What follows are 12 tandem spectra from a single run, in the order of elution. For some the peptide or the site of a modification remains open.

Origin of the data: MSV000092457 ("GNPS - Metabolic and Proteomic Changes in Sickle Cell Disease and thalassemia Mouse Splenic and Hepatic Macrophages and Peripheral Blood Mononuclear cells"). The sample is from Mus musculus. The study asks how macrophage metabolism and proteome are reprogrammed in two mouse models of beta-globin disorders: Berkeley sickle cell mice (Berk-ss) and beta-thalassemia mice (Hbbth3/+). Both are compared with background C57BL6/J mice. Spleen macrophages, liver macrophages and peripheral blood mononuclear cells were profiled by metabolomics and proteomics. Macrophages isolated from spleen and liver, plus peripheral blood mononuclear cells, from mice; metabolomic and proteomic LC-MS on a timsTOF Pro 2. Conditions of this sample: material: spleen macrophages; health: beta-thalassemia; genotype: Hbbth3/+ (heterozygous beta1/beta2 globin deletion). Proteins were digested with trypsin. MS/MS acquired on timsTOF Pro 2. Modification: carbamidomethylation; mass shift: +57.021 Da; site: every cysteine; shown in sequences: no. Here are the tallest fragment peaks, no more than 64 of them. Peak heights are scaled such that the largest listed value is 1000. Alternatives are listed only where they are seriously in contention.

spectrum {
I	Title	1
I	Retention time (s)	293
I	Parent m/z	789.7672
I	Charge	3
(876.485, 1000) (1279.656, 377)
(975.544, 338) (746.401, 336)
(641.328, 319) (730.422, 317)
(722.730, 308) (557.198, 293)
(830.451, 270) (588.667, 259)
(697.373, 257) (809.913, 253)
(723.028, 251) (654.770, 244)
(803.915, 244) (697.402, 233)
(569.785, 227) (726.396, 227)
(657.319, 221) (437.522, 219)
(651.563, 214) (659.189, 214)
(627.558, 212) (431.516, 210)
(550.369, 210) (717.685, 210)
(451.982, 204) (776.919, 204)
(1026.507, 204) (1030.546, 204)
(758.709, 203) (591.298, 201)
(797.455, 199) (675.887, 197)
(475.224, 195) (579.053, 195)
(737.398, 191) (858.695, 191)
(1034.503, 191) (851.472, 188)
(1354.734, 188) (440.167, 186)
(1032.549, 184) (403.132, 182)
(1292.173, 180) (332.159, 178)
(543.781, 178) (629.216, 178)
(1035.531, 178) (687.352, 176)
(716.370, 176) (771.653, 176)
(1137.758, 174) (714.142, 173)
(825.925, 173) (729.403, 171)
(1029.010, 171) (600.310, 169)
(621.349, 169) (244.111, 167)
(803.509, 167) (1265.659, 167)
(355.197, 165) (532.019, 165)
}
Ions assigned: none
Best match: no peptide assigned

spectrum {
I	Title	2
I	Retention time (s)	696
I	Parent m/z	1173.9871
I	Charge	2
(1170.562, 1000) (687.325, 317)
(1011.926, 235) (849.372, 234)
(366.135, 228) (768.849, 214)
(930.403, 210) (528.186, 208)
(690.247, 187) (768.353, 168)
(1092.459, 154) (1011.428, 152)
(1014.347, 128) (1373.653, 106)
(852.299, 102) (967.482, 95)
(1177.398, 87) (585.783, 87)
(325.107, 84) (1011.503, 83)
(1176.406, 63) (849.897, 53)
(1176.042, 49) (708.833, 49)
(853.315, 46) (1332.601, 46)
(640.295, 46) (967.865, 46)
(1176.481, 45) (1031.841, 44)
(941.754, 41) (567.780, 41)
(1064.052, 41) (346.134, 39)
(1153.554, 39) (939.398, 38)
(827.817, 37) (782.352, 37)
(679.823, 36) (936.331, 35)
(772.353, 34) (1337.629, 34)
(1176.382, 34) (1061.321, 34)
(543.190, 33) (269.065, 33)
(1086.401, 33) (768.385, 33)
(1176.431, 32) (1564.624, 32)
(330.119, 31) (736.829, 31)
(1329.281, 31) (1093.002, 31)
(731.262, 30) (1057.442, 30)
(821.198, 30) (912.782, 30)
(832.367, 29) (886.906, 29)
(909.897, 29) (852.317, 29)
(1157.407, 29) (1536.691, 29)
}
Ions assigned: none
Best match: not identified

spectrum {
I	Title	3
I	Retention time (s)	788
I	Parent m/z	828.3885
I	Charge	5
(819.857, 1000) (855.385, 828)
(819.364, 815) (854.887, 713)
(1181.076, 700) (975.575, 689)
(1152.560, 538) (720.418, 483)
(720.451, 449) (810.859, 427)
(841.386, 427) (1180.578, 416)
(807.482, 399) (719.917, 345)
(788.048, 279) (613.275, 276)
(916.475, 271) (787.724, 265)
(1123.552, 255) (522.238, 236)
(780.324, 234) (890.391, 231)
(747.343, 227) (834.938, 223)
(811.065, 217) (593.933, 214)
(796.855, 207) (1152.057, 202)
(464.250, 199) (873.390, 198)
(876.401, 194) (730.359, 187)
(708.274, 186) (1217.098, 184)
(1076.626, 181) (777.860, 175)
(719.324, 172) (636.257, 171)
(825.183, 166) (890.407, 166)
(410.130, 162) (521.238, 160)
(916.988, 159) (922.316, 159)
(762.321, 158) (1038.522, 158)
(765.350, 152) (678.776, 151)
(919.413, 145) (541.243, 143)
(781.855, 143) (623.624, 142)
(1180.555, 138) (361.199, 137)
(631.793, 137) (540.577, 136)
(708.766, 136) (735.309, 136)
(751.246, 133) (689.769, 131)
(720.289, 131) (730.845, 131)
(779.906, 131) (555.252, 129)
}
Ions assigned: none
Best match: unassigned

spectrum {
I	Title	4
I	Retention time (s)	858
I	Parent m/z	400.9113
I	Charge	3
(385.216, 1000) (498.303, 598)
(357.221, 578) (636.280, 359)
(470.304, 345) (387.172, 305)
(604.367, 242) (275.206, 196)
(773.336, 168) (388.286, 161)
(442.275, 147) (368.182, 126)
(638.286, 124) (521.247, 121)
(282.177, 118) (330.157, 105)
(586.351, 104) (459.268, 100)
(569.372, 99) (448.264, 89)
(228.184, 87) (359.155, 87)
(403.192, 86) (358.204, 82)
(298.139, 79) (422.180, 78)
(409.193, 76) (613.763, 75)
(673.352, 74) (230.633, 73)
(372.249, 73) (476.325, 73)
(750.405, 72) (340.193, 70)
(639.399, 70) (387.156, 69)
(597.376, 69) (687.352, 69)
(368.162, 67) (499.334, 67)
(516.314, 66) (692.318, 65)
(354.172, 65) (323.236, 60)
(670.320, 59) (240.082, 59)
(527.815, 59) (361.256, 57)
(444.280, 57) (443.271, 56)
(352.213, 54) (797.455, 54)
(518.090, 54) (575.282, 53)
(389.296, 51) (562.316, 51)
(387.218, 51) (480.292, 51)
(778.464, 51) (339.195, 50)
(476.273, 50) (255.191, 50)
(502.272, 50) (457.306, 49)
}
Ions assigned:
- b(3)+, 385.216
- b(4)+, 498.303
- a(3)+, 357.221
- a(4)+, 470.304
- y(5)+, 604.367
- y(2)+, 275.206
- y(3)+, 388.286
- y(5)-H2O+, 586.351
- a(5)+, 569.372
- a(2)+, 228.184
- b(5)+, 597.376
- b(9)++, 527.815
- b(4)-H2O+, 480.292
- y(4)-H2O+, 457.306
Best match: RVELVESLKK (80%) or other (20%)
Probable second peptide in the scan: LEALHDVCSR/3 at m/z 400.53, with y(3)+ 422.180, y(4)+ 521.247, y(5)+ 636.280, y(6)+ 773.336

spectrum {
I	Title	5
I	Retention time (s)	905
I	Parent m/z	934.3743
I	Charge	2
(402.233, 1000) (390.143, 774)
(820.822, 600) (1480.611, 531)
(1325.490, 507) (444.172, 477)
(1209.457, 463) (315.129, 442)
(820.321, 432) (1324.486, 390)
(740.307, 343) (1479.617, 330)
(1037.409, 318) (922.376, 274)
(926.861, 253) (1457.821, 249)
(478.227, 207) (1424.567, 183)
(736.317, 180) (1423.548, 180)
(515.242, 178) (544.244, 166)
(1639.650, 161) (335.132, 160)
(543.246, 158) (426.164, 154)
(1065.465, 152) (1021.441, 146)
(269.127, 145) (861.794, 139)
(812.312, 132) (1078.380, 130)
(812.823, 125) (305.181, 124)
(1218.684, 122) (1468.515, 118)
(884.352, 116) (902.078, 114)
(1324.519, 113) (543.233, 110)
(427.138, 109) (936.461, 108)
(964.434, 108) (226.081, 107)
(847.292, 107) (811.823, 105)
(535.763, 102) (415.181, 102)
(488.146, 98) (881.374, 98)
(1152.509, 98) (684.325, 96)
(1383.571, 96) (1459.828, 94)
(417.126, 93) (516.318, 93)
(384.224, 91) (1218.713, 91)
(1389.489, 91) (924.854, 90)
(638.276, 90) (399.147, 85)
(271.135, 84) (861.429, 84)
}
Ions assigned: none
Best match: unassigned
Several fragments fit a peptide of similar m/z: TQCPDDSTCCELPTGK/2 at m/z 934.87, with y(3)+ 305.181, b(3)+ 390.143, y(4)+ 402.233, y(9)+ 1065.465, y(10)+ 1152.509, y(13)+ 1479.617, y(14)+ 1639.650

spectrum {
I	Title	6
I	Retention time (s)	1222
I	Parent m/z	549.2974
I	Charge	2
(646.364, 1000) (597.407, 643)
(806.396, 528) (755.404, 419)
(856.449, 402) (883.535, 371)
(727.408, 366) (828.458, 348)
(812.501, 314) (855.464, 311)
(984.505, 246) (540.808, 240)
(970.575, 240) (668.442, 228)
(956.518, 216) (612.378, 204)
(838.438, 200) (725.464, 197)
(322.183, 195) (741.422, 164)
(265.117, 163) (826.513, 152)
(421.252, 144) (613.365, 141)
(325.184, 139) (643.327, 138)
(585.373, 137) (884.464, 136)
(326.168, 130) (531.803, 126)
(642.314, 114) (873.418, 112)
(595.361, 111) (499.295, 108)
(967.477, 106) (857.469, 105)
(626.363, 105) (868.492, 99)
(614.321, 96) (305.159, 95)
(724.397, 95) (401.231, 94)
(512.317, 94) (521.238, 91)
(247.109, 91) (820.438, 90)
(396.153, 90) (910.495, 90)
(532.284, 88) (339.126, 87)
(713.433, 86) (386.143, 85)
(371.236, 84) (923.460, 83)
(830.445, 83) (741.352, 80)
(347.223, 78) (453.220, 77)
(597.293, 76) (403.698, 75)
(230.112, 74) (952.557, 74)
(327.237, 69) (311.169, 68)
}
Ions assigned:
- y(8)+, 984.505
- y(5)+, 612.378
- y(6)+, 741.422
- y(5)-NH3+, 595.361
- y(4)+, 499.295
- y(8)-NH3+, 967.477
- y(6)-NH3+, 724.397
Best match: LNEELKSHK (80%) or LENELKSHK (10%) or other (10%)
The order of two neighbouring residues is in doubt.

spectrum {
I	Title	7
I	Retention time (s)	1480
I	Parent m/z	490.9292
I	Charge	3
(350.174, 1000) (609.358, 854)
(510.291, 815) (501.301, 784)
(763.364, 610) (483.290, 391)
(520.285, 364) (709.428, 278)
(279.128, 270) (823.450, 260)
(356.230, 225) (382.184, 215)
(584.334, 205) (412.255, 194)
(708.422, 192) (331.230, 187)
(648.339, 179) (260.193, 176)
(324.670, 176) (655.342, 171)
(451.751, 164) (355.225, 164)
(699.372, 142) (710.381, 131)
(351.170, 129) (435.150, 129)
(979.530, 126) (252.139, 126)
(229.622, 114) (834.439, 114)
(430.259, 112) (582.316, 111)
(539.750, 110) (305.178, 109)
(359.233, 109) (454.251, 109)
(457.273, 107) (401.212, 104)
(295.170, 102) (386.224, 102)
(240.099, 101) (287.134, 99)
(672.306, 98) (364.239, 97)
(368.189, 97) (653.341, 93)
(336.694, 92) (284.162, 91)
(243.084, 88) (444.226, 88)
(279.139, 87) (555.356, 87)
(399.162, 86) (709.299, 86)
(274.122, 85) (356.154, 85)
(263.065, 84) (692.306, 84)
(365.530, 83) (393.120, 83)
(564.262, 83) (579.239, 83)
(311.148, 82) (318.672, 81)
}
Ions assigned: none
Best match: unassigned

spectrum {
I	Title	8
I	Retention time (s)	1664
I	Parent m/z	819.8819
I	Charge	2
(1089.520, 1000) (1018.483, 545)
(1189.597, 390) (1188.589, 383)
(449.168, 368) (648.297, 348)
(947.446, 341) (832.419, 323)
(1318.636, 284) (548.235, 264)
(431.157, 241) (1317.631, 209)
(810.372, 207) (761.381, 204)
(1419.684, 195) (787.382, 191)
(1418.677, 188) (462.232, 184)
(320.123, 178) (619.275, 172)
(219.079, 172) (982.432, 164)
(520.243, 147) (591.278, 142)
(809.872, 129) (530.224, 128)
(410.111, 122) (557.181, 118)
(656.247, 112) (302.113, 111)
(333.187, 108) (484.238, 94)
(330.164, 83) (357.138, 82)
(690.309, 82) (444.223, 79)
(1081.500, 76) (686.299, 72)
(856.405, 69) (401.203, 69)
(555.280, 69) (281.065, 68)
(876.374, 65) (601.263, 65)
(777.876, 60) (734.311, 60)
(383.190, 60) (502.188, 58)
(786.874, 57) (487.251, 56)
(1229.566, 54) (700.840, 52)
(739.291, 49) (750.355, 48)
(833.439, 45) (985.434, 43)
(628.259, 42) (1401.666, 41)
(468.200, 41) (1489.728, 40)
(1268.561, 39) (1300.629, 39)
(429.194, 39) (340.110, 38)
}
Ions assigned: none
Best match: unknown
Several fragments fit a peptide of similar m/z: M[Oxidation]ATEVAADALGEEWK/2 at m/z 818.88, with b(2)+ 219.079, b(4)+ 449.168, y(3)+ 462.232, b(5)+ 548.235, y(4)+ 591.278, b(6)+ 619.275, y(5)+ 648.297, b(7)+ 690.309, y(6)+ 761.381, y(7)+ 832.419, b(9)+ 876.374, y(8)+ 947.446, y(9)+ 1018.483, y(10)+ 1089.520, y(11)+ 1188.589, y(12)+ 1317.631, y(13)+ 1418.677

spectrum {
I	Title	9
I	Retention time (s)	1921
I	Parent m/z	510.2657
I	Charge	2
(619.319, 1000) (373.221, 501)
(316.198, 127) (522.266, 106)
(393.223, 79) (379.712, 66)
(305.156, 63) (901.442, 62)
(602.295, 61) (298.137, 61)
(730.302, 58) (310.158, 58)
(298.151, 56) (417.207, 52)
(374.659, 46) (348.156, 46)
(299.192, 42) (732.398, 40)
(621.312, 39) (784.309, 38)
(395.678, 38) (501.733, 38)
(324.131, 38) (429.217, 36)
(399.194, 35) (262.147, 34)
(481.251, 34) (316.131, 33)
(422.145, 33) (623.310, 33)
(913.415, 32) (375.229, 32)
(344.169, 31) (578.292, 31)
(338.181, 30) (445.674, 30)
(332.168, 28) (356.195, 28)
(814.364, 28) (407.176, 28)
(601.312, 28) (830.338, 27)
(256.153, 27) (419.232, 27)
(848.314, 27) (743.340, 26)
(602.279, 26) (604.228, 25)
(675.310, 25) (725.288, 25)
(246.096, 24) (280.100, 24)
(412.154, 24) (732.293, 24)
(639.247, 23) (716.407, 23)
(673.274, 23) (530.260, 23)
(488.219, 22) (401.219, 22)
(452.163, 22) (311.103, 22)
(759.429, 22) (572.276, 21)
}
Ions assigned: none
Best match: unassigned

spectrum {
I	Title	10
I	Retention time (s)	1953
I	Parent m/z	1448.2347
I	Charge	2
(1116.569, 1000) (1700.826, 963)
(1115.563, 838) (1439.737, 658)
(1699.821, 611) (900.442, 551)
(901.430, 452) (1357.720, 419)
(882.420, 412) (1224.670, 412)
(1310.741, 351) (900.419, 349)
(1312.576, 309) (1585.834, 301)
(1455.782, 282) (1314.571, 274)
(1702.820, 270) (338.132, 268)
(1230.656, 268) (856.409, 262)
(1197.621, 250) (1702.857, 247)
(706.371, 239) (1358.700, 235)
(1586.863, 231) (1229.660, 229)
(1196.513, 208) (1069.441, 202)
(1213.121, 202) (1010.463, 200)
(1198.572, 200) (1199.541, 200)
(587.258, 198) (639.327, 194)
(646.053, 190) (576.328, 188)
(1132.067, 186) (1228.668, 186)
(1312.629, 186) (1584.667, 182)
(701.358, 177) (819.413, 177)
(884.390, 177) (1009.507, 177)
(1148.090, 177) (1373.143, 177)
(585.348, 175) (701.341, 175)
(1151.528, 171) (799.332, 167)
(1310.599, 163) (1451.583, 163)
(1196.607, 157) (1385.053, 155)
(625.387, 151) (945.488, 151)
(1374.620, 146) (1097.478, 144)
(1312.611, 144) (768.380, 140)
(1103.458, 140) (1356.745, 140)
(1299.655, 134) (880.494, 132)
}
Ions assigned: none
Best match: not identified

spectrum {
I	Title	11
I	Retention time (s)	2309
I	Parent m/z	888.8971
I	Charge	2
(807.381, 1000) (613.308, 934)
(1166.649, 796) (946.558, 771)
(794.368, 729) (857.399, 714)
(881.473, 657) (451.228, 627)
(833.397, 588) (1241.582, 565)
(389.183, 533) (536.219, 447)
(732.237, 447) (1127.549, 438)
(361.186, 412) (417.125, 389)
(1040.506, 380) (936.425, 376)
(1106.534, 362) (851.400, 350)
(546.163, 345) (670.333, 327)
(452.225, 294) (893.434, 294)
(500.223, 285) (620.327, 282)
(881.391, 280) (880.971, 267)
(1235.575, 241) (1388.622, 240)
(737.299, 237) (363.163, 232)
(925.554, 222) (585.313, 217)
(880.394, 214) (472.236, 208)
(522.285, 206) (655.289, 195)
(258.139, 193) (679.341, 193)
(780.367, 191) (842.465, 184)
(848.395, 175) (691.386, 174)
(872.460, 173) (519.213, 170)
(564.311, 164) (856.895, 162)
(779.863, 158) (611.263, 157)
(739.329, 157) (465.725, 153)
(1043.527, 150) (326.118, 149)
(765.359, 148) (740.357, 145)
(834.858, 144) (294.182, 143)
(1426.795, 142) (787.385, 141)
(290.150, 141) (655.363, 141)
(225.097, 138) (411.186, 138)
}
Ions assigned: none
Best match: no peptide assigned

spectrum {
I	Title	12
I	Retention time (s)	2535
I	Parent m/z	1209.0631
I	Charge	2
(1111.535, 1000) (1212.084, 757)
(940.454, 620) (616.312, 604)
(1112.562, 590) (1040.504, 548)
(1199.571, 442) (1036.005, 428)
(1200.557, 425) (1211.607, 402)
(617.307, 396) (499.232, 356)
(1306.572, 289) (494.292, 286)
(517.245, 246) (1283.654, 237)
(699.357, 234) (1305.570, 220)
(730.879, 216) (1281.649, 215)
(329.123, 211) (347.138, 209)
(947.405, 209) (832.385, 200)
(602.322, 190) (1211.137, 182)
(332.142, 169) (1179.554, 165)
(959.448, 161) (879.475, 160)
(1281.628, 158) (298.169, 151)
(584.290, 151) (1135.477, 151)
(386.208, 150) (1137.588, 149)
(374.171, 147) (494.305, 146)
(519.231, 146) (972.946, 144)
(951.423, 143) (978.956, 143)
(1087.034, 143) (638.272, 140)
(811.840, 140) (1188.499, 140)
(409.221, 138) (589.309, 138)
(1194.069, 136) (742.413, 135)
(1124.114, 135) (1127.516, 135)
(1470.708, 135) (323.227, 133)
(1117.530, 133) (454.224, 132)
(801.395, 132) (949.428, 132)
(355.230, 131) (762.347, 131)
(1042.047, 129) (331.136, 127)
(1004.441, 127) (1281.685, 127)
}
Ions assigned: none
Best match: none found
Several fragments fit a peptide of similar m/z: VSCLGVTDDGMAVATGSWDSFLK/2 at m/z 1208.56, with b(3)+ 347.138, b(5)+ 517.245, b(6)+ 616.312, b(8)+ 832.385, b(10)+ 1004.441, y(9)+ 1040.504, y(10)+ 1111.535, b(11)+ 1135.477, y(12)+ 1281.649